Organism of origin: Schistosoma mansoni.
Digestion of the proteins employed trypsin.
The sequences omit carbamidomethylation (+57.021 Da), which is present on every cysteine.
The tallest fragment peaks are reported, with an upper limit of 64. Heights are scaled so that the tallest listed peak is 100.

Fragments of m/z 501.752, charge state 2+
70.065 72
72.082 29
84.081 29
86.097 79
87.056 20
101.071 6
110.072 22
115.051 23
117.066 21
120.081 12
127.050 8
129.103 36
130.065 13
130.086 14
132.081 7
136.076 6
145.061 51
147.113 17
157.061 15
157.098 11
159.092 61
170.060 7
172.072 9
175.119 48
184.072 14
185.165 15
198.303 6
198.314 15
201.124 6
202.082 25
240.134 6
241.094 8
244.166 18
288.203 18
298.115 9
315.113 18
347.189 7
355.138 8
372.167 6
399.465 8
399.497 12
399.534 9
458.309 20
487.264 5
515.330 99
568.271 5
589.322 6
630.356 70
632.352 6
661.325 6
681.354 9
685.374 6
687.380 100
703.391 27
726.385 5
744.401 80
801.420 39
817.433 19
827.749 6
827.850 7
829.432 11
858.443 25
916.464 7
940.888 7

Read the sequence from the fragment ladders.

Precursor m/z 501.752, charge 2+, neutral mass 1001.489 Da.

From a start of water plus a proton (19.018), the y ions read from the C-terminal end:
y1 175.119: +156.101 = R
y2 288.203: +113.084 = L/I
y4 458.309: +170.106 = perhaps A + V, or G + L/I (order unknown)
y5 515.330: +57.021 = G
y6 630.356: +115.026 = perhaps D
y7 687.380: +57.024 = G
y8 744.401: +57.021 = G
y9 801.420: +57.019 = G
y10 858.443: +57.023 = G
The gap from the last y ion to the whole peptide (MH+) is 144.05, which corresponds to perhaps G + S (order unknown)

b series, read from the N-terminus, beginning at a proton (1.007):
b2 145.061: +144.054 = perhaps G + S (order unknown)
b3 202.082: +57.021 = G

What the steps support is [gap 144.054]GGGG[gap 115.026]G[gap 170.106]LR; they leave the rest open. I and L are not distinguished.

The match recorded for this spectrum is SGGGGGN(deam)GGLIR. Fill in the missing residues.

- SG: calculated 144.053, observed 144.054
- N(deam): calculated 115.027, observed 115.026
- GL: calculated 170.106, observed 170.106
The peptide's calculated mass is 1001.489 Da.

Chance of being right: 0.99
Matched peaks:
* 86.097 = imm L/I
* 87.056 = internal GG-CO
* 115.051 = internal GG
* 117.066 = a2
* 127.050 = b2-H2O
* 145.061 = b2
* 172.072 = internal GGG
* 175.119 = y1
* 184.072 = b3-H2O
* 202.082 = b3
* 241.094 = b4-H2O
* 288.203 = y2
* 298.115 = b5-H2O
* 355.138 = b6-H2O
* 458.309 = y4
* 515.330 = y5
* 630.356 = y6
* 687.380 = y7
* 744.401 = y8
* 801.420 = y9
* 858.443 = y10